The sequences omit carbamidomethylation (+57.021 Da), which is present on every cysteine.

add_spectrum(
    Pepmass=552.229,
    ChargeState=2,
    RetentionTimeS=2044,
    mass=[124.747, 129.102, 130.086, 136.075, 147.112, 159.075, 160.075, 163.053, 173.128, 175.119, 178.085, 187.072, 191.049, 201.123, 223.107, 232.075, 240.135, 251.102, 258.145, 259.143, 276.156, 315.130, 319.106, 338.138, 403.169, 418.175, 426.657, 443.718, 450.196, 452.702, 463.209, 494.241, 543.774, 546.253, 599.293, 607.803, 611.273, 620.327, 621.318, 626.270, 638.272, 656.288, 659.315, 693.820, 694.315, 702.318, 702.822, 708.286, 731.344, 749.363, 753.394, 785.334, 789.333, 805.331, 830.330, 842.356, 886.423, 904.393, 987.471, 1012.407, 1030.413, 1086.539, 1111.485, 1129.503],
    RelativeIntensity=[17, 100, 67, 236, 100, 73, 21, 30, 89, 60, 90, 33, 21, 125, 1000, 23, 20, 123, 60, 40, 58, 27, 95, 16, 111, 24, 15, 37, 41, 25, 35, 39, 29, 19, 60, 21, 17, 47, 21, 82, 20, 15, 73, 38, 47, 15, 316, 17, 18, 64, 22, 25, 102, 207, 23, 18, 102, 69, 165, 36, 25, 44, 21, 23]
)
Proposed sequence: DAQYYCQR - 90%
Formula: C46H66N14O16S
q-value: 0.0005
Observed mass: 1102.443 Da
Residues whose order the peaks leave open: D1-A2, C6-Q7
Fragment ions: immonium Y at 136.075 | a2+ at 159.075 | y1+ at 175.119 | b2+ at 187.072 | b3+ at 315.130 | y3+ at 463.209 | y4+ at 626.270 | y5+ at 789.333

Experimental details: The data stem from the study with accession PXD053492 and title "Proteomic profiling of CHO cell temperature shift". Sample origin: Cricetulus griseus. Sample conditions: strain: CHO-K1 (monoclonal antibody producing); material: cells; medium: SFM-II; treatment: temperature shift to 31 °C. Digestion was done with trypsin. For these measurements the instrument was Orbitrap Eclipse and fragmentation was done by HCD.